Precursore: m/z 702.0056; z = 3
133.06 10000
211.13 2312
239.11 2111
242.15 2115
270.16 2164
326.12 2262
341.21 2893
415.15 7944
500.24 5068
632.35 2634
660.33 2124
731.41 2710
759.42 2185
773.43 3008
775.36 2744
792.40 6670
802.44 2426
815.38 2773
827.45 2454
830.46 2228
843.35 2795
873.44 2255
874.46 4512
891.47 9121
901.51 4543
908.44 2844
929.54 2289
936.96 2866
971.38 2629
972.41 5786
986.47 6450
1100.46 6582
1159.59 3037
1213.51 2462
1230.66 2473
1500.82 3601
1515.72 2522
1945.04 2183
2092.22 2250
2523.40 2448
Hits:
* WPSDDIEEAGIVAREFGVN, fairly confident, 90%
Mods: none
Chemical formula: C93H138N24O32
Precursor error: +1.9 ppm
Matched intensity: 50%
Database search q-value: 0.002
From protein: Cochlin (COCH, O43405)
Neutral mass: 2102.995 Da
Residues the ladder does not order: W1-E7, A9-G10, A13-F16
Annotated peaks: y1 133.06, y8 891.47, int PSDD 415.15, y7 792.40, b10 1100.46, b18++ 986.47, b8 972.41, y8-NH3 874.46, b17++ 936.96, b16++ 908.44, b7 843.35, y7-NH3 775.36, y8-H2O 873.44

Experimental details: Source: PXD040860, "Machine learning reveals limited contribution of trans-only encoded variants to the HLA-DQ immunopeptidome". Sample origin: Homo sapiens. The sample: run type: fraction series; strain: IHW09043; material: HLA-homozygous B lymphoblastoid cells; medium: RPMI with 15% fetal bovine serum and sodium pyruvate; extract: HLA-DQ-bound peptides (SPVL3 antibody affinity eluate); fraction: RP-HPLC fraction 26. The peptides under study were measured in the absence of a protease digestion step. Instrument = TripleTOF 5600.